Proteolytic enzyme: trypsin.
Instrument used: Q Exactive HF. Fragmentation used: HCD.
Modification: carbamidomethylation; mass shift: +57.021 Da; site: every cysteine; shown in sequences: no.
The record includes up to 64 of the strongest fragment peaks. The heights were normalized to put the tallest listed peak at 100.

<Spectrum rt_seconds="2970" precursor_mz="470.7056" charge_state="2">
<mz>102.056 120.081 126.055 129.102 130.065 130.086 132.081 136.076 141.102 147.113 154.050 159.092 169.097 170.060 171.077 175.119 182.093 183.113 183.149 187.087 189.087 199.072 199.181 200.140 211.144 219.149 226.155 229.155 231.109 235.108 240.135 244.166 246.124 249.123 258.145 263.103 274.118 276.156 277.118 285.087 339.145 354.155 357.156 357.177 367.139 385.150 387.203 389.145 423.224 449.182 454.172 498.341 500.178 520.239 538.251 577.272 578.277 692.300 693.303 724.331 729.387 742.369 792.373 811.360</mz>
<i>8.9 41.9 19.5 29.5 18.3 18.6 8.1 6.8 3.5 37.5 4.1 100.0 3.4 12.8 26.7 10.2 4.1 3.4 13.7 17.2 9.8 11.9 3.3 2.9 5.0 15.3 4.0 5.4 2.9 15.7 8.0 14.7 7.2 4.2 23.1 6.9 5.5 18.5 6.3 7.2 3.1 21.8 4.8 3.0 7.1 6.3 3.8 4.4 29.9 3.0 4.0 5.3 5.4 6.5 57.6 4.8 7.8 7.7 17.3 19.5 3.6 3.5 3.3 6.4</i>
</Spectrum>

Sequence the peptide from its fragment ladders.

The precursor, m/z 470.7056 with charge state 2+, has neutral mass 939.397 Da.

y ladder as read from the C-terminus, with water plus a proton (19.018) as the base:
y1 147.113: +128.095 = K
y2 276.156: +129.043 = E
y3 423.224: +147.068 = F
y4 538.251: +115.027 = D
y5 724.331: +186.080 = W
y6 811.360: +87.029 = S
Going from the last y ion to the whole peptide (MH+): 129.04 = E

The matching peptide is ESWDFEK; 939.397 Da is its calculated mass.

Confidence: 99%
Peak identities: 147.113 -> y_1+, 276.156 -> y_2+, 423.224 -> y_3+, 538.251 -> y_4+, 724.331 -> y_5+, 811.360 -> y_6+, 129.102 -> y_1-H2O+, 130.086 -> y_1-NH3+, 258.145 -> y_2-H2O+, 520.239 -> y_4-H2O+, 354.155 -> y_5-NH3++, 199.072 -> b_2-H2O+, 385.150 -> b_3-H2O+, 500.178 -> b_4-H2O+, 102.056 -> a_1+, 189.087 -> a_2+, 235.108 -> int DF-CO, 246.124 -> int SW-CO, 249.123 -> int FE-CO, 263.103 -> int DF, 274.118 -> int SW, 277.118 -> int FE, 389.145 -> int SWD, 449.182 -> int WDF, 120.081 -> imm. F, 159.092 -> imm. W